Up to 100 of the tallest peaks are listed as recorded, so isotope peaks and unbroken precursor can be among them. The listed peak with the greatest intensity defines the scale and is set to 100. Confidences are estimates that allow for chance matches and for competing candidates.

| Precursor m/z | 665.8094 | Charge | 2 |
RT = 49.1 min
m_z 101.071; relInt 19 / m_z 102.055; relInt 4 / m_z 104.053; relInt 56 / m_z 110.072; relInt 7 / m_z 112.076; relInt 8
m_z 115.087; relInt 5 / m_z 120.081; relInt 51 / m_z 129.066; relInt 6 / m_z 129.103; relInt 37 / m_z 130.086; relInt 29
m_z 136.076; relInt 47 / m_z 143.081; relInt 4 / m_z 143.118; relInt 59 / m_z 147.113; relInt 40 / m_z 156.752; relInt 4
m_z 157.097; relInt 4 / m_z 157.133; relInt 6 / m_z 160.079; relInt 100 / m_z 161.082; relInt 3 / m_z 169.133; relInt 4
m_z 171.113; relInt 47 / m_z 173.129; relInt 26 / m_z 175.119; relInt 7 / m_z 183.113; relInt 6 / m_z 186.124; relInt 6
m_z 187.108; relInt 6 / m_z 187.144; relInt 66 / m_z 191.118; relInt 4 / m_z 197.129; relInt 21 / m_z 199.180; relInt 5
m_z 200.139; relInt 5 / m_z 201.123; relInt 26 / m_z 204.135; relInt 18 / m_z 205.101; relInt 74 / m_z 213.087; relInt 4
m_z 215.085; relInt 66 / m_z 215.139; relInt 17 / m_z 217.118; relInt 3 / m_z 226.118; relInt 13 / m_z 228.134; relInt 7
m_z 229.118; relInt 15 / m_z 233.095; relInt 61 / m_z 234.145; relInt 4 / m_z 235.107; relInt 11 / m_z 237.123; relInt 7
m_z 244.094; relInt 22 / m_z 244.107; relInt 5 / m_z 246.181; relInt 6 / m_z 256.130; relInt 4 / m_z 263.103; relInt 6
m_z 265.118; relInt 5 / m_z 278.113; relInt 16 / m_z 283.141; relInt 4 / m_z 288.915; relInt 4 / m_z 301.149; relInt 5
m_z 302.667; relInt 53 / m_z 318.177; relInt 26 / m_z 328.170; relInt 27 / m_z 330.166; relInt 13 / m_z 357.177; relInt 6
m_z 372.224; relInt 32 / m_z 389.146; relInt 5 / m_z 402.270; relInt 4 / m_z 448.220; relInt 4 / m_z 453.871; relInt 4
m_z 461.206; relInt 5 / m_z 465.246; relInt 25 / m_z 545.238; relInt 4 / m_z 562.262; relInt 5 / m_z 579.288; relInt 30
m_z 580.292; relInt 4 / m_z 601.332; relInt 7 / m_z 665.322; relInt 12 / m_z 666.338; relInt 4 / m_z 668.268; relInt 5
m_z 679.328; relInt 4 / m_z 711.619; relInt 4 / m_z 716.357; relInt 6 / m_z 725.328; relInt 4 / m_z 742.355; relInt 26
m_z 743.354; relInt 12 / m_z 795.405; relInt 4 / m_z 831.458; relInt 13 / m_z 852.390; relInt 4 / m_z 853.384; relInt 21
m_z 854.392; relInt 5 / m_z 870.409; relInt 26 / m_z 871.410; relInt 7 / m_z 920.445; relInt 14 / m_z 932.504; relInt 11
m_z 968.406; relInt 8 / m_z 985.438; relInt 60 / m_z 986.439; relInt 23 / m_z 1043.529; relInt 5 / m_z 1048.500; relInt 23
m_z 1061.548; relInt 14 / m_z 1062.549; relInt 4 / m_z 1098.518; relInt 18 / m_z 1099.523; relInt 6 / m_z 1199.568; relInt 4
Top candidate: MTIDQYNFNGK, probability 0.99
Modified residues: none
Formula: C58H87N15O19S
Monoisotopic mass: 1329.6023 Da
Precursor error: +1.4 ppm
Explained intensity: 63%
Bond coverage: 10 of 10
Measured neutral mass: 1329.604 Da
Ion assignments:
  205.101 a2
  215.085 b2-H2O
  187.144 internal TI-CO
  233.095 b2
  985.438 y8
  104.053 immonium M
  120.081 immonium F
  136.076 immonium Y
  147.113 y1
  129.103 y1-H2O
  579.288 y5
  130.086 y1-NH3
  328.170 b3-H2O
  318.177 y3
  742.355 y6
  870.409 y7
  201.123 internal ID-CO
  465.246 y4
  986.439 y8 13C
  244.094 internal DQ
  197.129 internal TI-H2O
  853.384 y7-NH3
  101.071 immonium Q
  1098.518 y9
  204.135 y2
  215.139 internal TI
  278.113 internal YN
  229.118 internal ID
  330.166 internal TID
  743.354 y6 13C
  968.406 y8-NH3
  871.410 y7 13C
  1099.523 y9 13C
  357.177 internal IDQ
  187.108 y2-NH3
  186.124 y2-H2O
  301.149 y3-NH3
  461.206 b4
  854.392 y7-NH3 13C
  562.262 y5-NH3
  1199.568 y10
  448.220 y4-NH3
  580.292 y5 13C
  725.328 y6-NH3

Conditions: Sample details: organism: mouse gut metagenome; material: faeces. The proteins were cleaved with trypsin. Tandem mass spectra were obtained on Q Exactive HF by means of HCD fragmentation.